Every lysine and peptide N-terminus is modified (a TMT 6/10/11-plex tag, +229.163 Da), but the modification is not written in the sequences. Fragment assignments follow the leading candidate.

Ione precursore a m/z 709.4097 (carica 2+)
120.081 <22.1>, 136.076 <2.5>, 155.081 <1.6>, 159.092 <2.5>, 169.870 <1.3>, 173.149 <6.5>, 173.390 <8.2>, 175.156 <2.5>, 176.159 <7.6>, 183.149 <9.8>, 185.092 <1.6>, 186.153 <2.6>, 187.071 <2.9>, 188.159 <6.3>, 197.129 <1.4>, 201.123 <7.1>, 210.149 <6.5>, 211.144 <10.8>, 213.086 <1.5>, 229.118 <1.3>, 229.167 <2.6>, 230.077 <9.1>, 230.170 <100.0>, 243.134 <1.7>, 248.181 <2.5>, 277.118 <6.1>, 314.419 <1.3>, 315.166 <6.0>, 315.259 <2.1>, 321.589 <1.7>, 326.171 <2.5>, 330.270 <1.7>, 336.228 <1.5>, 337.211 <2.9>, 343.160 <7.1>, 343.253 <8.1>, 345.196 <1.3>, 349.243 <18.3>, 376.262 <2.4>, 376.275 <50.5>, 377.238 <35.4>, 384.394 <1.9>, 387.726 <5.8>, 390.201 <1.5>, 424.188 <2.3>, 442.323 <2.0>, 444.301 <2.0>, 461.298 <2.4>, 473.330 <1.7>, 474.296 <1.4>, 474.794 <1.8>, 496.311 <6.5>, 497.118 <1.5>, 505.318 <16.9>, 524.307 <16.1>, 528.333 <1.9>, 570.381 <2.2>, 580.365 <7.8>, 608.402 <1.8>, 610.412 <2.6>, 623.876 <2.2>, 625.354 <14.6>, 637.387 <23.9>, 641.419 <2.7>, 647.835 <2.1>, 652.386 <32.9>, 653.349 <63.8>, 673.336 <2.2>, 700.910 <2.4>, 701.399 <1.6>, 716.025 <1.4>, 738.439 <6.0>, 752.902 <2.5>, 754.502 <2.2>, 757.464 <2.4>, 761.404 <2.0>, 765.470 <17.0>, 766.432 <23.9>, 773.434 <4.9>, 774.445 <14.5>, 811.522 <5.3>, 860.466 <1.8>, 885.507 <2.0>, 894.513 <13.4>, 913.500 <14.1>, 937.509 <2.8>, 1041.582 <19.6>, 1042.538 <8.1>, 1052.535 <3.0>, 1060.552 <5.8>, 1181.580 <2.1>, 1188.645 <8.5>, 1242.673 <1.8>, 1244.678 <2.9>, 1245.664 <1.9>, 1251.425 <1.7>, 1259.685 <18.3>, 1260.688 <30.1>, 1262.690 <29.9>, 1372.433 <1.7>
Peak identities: 376.28 -> y1 | 505.32 -> y2 | 652.39 -> y3 | 765.47 -> y4 | 894.51 -> y5 | 1041.58 -> y6 | 377.24 -> b1 | 524.31 -> b2 | 653.35 -> b3 | 766.43 -> b4 | 913.50 -> b5 | 1042.54 -> b6 | 349.24 -> a1 | 496.31 -> a2 | 625.35 -> a3 | 738.44 -> a4 | 885.51 -> a5 | 243.13 -> int(EI) | 277.12 -> int(FE) | 390.20 -> int(FEI) | 120.08 -> immonium F | 230.17 -> intact tag
ID: FFEIFEK [0.99]
Mods: only the fixed ones
Share of listed intensity explained: 58%
Protein match: Inositol hexakisphosphate and diphosphoinositol-pentakisphosphate kinase (l(1)G0196, Q9VR59)
Location: 430-436
Observed mass: 1416.805 Da

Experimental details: The sample material stems from Drosophila melanogaster. Sample conditions: run type: fraction series; strain: w1118; material: thorax (skeletal muscle), male; mixed conditions: age 1 week and 8 weeks; fraction: 10. Proteins were proteolysed with trypsin. Spectra were recorded on Orbitrap Fusion using HCD fragmentation.